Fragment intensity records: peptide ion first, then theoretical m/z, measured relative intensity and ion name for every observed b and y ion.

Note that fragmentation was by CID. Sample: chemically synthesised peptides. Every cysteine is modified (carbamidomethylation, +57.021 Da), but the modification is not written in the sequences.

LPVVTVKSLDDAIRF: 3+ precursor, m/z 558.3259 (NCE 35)
211.144 Th, 9 "b2"
310.213 Th, 9 "b3"
322.187 Th, 6 "y2"
369.250 Th, 3 "b7²⁺"
409.281 Th, 9 "b4"
435.271 Th, 6 "y3"
506.309 Th, 11 "y4"
510.329 Th, 3 "b5"
526.821 Th, 11 "b10²⁺"
532.790 Th, 14 "y9²⁺"
582.325 Th, 17 "y10²⁺"
584.335 Th, 6 "b11²⁺"
609.397 Th, 3 "b6"
621.336 Th, 20 "y5"
632.848 Th, 66 "y11²⁺"
682.383 Th, 100 "y12²⁺"
731.917 Th, 97 "y13²⁺"
736.362 Th, 17 "y6"
737.492 Th, 9 "b7"
754.446 Th, 3 "b14²⁺"
780.443 Th, 63 "y14²⁺"
849.446 Th, 3 "y7"
936.479 Th, 11 "y8"
937.608 Th, 6 "b9"

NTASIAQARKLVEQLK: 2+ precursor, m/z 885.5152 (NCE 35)
287.135 Th, 1 "b3"
374.167 Th, 2 "b4"
388.255 Th, 5 "y3"
457.246 Th, 2 "b9²⁺"
487.251 Th, 1 "b5"
517.298 Th, 10 "y4"
521.294 Th, 1 "b10²⁺"
558.288 Th, 4 "b6"
577.836 Th, 2 "b11²⁺"
606.875 Th, 2 "y10²⁺"
616.366 Th, 15 "y5"
627.370 Th, 4 "b12²⁺"
642.393 Th, 5 "y11²⁺"
686.347 Th, 2 "b7"
691.891 Th, 6 "b13²⁺"
698.935 Th, 7 "y12²⁺"
729.451 Th, 2 "y6"
742.451 Th, 12 "y13²⁺"
755.920 Th, 15 "b14²⁺"
757.384 Th, 9 "b8"
777.970 Th, 15 "y14²⁺"
812.462 Th, 28 "b15²⁺"
828.494 Th, 12 "y15²⁺"
857.545 Th, 100 "y7"
913.485 Th, 13 "b9"
1013.647 Th, 9 "y8"
1041.580 Th, 11 "b10"
1084.684 Th, 10 "y9"
1154.664 Th, 18 "b11"
1212.742 Th, 10 "y10"
1253.732 Th, 27 "b12"
1283.779 Th, 16 "y11"
1382.775 Th, 21 "b13"
1396.863 Th, 4 "y12"
1483.896 Th, 5 "y13"
1510.834 Th, 4 "b14"
1554.933 Th, 2 "y14"
1623.918 Th, 2 "b15"

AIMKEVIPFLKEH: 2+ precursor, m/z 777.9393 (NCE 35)
285.119 Th, 6 "y2"
316.169 Th, 4 "b3"
385.713 Th, 3 "y6²⁺"
413.214 Th, 16 "y3"
441.760 Th, 1 "b8²⁺"
442.255 Th, 2 "y7²⁺"
444.264 Th, 8 "b4"
515.294 Th, 1 "b9²⁺"
526.298 Th, 10 "y4"
556.311 Th, 7 "y9²⁺"
571.836 Th, 2 "b10²⁺"
573.307 Th, 29 "b5"
620.358 Th, 28 "y10²⁺"
672.375 Th, 51 "b6"
673.367 Th, 27 "y5"
685.879 Th, 61 "y11²⁺"
700.405 Th, 35 "b12²⁺"
742.421 Th, 10 "y12²⁺"
770.420 Th, 100 "y6"
785.459 Th, 41 "b7"
882.512 Th, 4 "b8"
883.504 Th, 55 "y7"
982.572 Th, 41 "y8"
1029.580 Th, 12 "b9"
1111.615 Th, 52 "y9"
1142.664 Th, 30 "b10"
1239.710 Th, 9 "y10"
1270.759 Th, 16 "b11"
1370.750 Th, 4 "y11"
1399.802 Th, 27 "b12"

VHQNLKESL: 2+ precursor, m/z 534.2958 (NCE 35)
219.134 Th, 11 "y2"
237.135 Th, 78 "b2"
238.639 Th, 7 "y4²⁺"
348.177 Th, 6 "y3"
352.203 Th, 2 "y6²⁺"
360.711 Th, 2 "b6²⁺"
365.193 Th, 19 "b3"
416.232 Th, 9 "y7²⁺"
425.233 Th, 21 "b7²⁺"
468.749 Th, 46 "b8²⁺"
476.271 Th, 26 "y4"
479.236 Th, 7 "b4"
484.762 Th, 100 "y8²⁺"
589.356 Th, 7 "y5"
592.320 Th, 36 "b5"
703.398 Th, 27 "y6"
720.415 Th, 17 "b6"
831.457 Th, 76 "y7"
849.458 Th, 9 "b7"
936.490 Th, 2 "b8"

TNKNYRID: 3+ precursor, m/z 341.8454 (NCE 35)
134.045 Th, 12 "y1"
172.600 Th, 1 "b3²⁺"
216.098 Th, 8 "b2"
229.622 Th, 4 "b4²⁺"
247.129 Th, 12 "y2"
283.650 Th, 11 "y4²⁺"
311.153 Th, 9 "b5²⁺"
389.204 Th, 30 "b6²⁺"
403.230 Th, 17 "y3"
404.719 Th, 42 "y6²⁺"
445.746 Th, 28 "b7²⁺"
458.236 Th, 11 "b4"
461.741 Th, 100 "y7²⁺"
566.293 Th, 8 "y4"
680.336 Th, 2 "y5"

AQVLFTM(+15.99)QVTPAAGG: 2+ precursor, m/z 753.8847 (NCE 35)
299.171 Th, 5 "b3"
372.188 Th, 56 "y5"
412.255 Th, 6 "b4"
473.235 Th, 41 "y6"
559.324 Th, 21 "b5"
572.304 Th, 3 "y7"
660.372 Th, 9 "b6"
700.362 Th, 14 "y8"
807.407 Th, 12 "b7"
847.398 Th, 7 "y9"
935.466 Th, 3 "b8"
948.445 Th, 29 "y10"
1034.534 Th, 61 "b9"
1095.514 Th, 16 "y11"
1135.582 Th, 100 "b10"
1208.598 Th, 8 "y12"
1303.672 Th, 7 "b12"

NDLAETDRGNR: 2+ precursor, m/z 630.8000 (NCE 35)
230.077 Th, 3 "b2"
343.161 Th, 8 "b3"
346.183 Th, 7 "y3"
359.683 Th, 4 "y6²⁺"
414.198 Th, 3 "b4"
424.204 Th, 2 "y7²⁺"
459.723 Th, 2 "y8²⁺"
502.284 Th, 21 "y4"
516.265 Th, 100 "y9²⁺"
543.241 Th, 3 "b5"
573.779 Th, 6 "y10²⁺"
617.311 Th, 1 "y5"
718.359 Th, 2 "y6"
759.316 Th, 7 "b7"
915.417 Th, 2 "b8"
918.439 Th, 2 "y8"
972.438 Th, 1 "b9"
1086.481 Th, 5 "b10"

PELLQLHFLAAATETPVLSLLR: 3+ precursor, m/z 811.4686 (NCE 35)
288.203 Th, 1 "y2"
340.187 Th, 4 "b3"
399.266 Th, 7 "y7²⁺"
401.287 Th, 3 "y3"
416.240 Th, 2 "b7²⁺"
449.790 Th, 4 "y8²⁺"
453.271 Th, 2 "b4"
488.319 Th, 13 "y4"
489.774 Th, 8 "b8²⁺"
546.316 Th, 8 "b9²⁺"
564.835 Th, 3 "y10²⁺"
581.329 Th, 16 "b5"
600.353 Th, 1 "y11²⁺"
601.403 Th, 11 "y5"
617.353 Th, 25 "b11²⁺"
652.872 Th, 59 "b12²⁺"
694.413 Th, 33 "b6"
700.472 Th, 5 "y6"
703.396 Th, 21 "b13²⁺"
767.917 Th, 25 "b14²⁺"
797.524 Th, 100 "y7"
801.467 Th, 5 "y15²⁺"
818.441 Th, 9 "b15²⁺"
831.472 Th, 5 "b7"
866.967 Th, 2 "b16²⁺"
869.996 Th, 1 "y16²⁺"
898.572 Th, 62 "y8"
916.501 Th, 7 "b17²⁺"
926.538 Th, 1 "y17²⁺"
973.043 Th, 17 "b18²⁺"
978.541 Th, 5 "b8"
990.568 Th, 1 "y18²⁺"
1016.559 Th, 6 "b19²⁺"
1027.615 Th, 30 "y9"
1073.101 Th, 3 "b20²⁺"
1091.625 Th, 9 "b9"
1103.651 Th, 3 "y20²⁺"
1128.662 Th, 30 "y10"
1129.643 Th, 19 "b21²⁺"
1162.662 Th, 12 "b10"
1199.699 Th, 9 "y11"
1233.699 Th, 14 "b11"
1270.737 Th, 4 "y12"
1304.736 Th, 12 "b12"
1341.774 Th, 2 "y13"
1405.784 Th, 2 "b13"
1534.826 Th, 2 "b14"
1635.874 Th, 2 "b15"

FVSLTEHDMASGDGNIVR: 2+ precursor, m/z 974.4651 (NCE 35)
334.176 Th, 3 "b3"
387.271 Th, 2 "y3"
501.314 Th, 2 "y4"
530.742 Th, 2 "b9²⁺"
548.308 Th, 2 "b5"
558.336 Th, 94 "y5"
636.294 Th, 16 "y12²⁺"
673.363 Th, 6 "y6"
677.350 Th, 4 "b6"
700.815 Th, 4 "y13²⁺"
724.312 Th, 2 "b14²⁺"
730.384 Th, 30 "y7"
751.339 Th, 20 "y14²⁺"
807.881 Th, 26 "y15²⁺"
814.409 Th, 28 "b7"
817.416 Th, 59 "y8"
837.875 Th, 1 "b16²⁺"
851.397 Th, 100 "y16²⁺"
888.453 Th, 50 "y9"
900.931 Th, 7 "y17²⁺"
929.436 Th, 44 "b8"
1019.494 Th, 70 "y10"
1060.477 Th, 24 "b9"
1131.514 Th, 34 "b10"
1134.521 Th, 84 "y11"
1218.546 Th, 12 "b11"
1271.580 Th, 100 "y12"
1275.567 Th, 3 "b12"
1390.594 Th, 66 "b13"
1400.622 Th, 40 "y13"
1447.616 Th, 2 "b14"
1501.670 Th, 33 "y14"
1561.659 Th, 4 "b15"
1614.754 Th, 2 "y15"
1674.743 Th, 6 "b16"
1701.786 Th, 7 "y16"
1773.811 Th, 13 "b17"

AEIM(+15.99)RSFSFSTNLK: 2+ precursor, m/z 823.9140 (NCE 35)
260.197 Th, 4 "y2"
314.171 Th, 1 "b3"
374.240 Th, 11 "y3"
398.714 Th, 2 "y7²⁺"
461.206 Th, 2 "b4"
469.724 Th, 2 "b8²⁺"
472.248 Th, 2 "y8²⁺"
475.287 Th, 10 "y4"
515.764 Th, 2 "y9²⁺"
543.258 Th, 6 "b9²⁺"
562.320 Th, 25 "y5"
586.774 Th, 3 "b10²⁺"
617.308 Th, 8 "b5"
637.298 Th, 7 "b11²⁺"
667.332 Th, 6 "y11²⁺"
694.319 Th, 16 "b12²⁺"
704.340 Th, 7 "b6"
709.388 Th, 24 "y6"
723.874 Th, 100 "y12²⁺"
750.861 Th, 41 "b13²⁺"
788.395 Th, 14 "y13²⁺"
796.420 Th, 33 "y7"
851.408 Th, 20 "b7"
938.440 Th, 19 "b8"
943.488 Th, 9 "y8"
1030.520 Th, 15 "y9"
1085.508 Th, 44 "b9"
1172.541 Th, 16 "b10"
1186.621 Th, 4 "y10"
1273.588 Th, 18 "b11"
1333.657 Th, 2 "y11"
1387.631 Th, 21 "b12"
1500.715 Th, 24 "b13"

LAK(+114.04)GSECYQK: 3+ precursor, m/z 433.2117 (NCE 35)
147.113 Th, 5 "y1"
185.128 Th, 16 "b2"
214.137 Th, 2 "b3²⁺"
242.648 Th, 2 "b4²⁺"
275.171 Th, 4 "y2"
286.164 Th, 2 "b5²⁺"
299.636 Th, 15 "y4²⁺"
350.685 Th, 11 "b6²⁺"
364.158 Th, 3 "y5²⁺"
427.266 Th, 8 "b3"
438.235 Th, 8 "y3"
484.288 Th, 6 "b4"
512.232 Th, 4 "b8²⁺"
557.253 Th, 85 "y8²⁺"
571.320 Th, 4 "b5"
576.261 Th, 13 "b9²⁺"
592.772 Th, 100 "y9²⁺"
598.265 Th, 32 "y4"
700.362 Th, 4 "b6"
727.308 Th, 6 "y5"
860.393 Th, 1 "b7"
871.361 Th, 3 "y7"

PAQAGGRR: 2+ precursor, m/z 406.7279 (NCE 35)
169.097 Th, 39 "b2"
175.119 Th, 81 "y1"
223.135 Th, 2 "y4²⁺"
258.654 Th, 6 "y5²⁺"
297.156 Th, 74 "b3"
319.672 Th, 7 "b7²⁺"
322.683 Th, 100 "y6²⁺"
331.220 Th, 5 "y2"
358.202 Th, 87 "y7²⁺"
368.193 Th, 44 "b4"
388.242 Th, 56 "y3"
425.214 Th, 7 "b5"
445.263 Th, 52 "y4"
482.236 Th, 55 "b6"
516.300 Th, 55 "y5"
638.337 Th, 95 "b7"
644.359 Th, 20 "y6"
715.396 Th, 11 "y7"

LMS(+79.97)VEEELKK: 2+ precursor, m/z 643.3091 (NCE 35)
245.132 Th, 21 "b2"
275.208 Th, 7 "y2"
388.292 Th, 26 "y3"
412.130 Th, 24 "b3"
437.748 Th, 4 "y7²⁺"
511.199 Th, 2 "b4"
517.334 Th, 37 "y4"
521.247 Th, 100 "y8²⁺"
570.256 Th, 7 "b9²⁺"
586.767 Th, 48 "y9²⁺"
646.377 Th, 3 "y5"
769.284 Th, 11 "b6"
775.420 Th, 77 "y6"
874.488 Th, 64 "y7"
898.326 Th, 1 "b7"
1011.410 Th, 5 "b8"
1041.486 Th, 65 "y8"
1139.505 Th, 5 "b9"